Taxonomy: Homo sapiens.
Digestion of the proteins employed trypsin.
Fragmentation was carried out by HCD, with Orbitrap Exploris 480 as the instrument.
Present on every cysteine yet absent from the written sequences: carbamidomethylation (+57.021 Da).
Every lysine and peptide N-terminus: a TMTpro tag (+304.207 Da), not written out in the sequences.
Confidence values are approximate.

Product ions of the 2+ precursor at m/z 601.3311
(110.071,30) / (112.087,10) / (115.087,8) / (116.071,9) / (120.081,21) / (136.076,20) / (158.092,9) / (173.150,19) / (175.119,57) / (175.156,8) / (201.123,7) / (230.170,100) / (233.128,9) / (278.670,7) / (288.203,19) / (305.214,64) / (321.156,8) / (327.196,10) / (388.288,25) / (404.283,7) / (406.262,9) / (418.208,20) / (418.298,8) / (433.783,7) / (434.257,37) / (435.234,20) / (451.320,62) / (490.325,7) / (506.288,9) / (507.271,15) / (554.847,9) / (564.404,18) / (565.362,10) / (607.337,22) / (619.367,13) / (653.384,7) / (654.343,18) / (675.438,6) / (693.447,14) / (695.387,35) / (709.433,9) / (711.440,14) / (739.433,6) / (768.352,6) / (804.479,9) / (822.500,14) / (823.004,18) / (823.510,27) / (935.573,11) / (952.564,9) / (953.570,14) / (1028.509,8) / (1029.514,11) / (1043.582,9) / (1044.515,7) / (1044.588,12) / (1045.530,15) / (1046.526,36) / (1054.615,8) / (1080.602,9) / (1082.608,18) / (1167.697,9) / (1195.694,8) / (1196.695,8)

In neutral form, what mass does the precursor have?
Computed: 1200.648 Da. Method: (m/z − 1.00728) × 2.

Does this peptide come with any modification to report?
No, nothing to report.

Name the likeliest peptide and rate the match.
  SDFIPYR, fairly confident, 85%

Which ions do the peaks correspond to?
112.087 → imm R-NH3
120.081 → imm F
136.076 → imm Y
158.092 → y1-NH3
175.119 → y1
305.214 → cleaved tag
321.156 → y2-NH3
418.208 → y3-NH3
435.234 → y3
507.271 → b2
654.343 → b3
695.387 → y5

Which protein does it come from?
Kinesin-like protein KIF1C (KIF1C, O43896), residues 295 to 301.

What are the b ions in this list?
b2 and b3.